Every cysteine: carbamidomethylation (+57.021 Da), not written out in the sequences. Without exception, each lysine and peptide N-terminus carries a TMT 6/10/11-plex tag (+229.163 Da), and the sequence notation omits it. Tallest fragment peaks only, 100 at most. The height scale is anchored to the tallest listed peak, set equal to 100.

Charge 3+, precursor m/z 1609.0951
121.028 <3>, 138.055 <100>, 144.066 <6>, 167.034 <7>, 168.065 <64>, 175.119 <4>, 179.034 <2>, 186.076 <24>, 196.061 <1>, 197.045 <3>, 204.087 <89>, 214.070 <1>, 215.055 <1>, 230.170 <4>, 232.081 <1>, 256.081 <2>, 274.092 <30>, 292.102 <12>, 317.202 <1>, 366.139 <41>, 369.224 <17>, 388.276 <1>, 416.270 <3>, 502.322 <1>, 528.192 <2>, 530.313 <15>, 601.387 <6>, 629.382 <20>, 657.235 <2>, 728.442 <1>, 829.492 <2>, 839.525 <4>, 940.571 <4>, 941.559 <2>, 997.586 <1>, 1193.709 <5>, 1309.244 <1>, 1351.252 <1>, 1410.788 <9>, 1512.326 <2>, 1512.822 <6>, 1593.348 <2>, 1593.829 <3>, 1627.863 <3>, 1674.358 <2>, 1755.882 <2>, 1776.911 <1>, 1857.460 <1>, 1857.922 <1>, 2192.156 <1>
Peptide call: SVNVPITGPVPTSPNVTVFIPPR with an N-glycan of about 2206 Da, composition not settled, taking the precursor as the M+2 isotope peak 90%
Measured neutral mass: 4824.263 Da
What each peak is:
- 175.119: y1
- 369.224: y3
- 728.442: y6
- 829.492: y7
- 317.202: b1
- 416.270: b2
- 530.313: b3
- 629.382: b4
- 839.525: b6
- 940.571: b7
- 997.586: b8
- 1193.709: b10
- 388.276: a2
- 502.322: a3
- 601.387: a4
- 138.055: oxonium HexNAc fragment
- 144.066: oxonium HexNAc fragment
- 168.065: oxonium HexNAc-2H2O
- 186.076: oxonium HexNAc-H2O
- 204.087: oxonium HexNAc
- 274.092: oxonium NeuAc-H2O
- 292.102: oxonium NeuAc
- 366.139: oxonium HexHexNAc
- 528.192: oxonium Hex2HexNAc
- 657.235: oxonium HexHexNAcNeuAc
- 1309.244: Y0^2
- 1410.788: Y1^2
- 1512.326: Y2^2
- 1593.348: Y3^2
- 230.170: cleaved tag
- 1512.822: Y2^2 isotope

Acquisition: Sample source (organism): Canis lupus. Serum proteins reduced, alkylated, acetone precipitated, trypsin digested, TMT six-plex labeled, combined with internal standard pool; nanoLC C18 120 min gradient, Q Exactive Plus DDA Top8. Sample details: material: serum. Proteolysis: trypsin.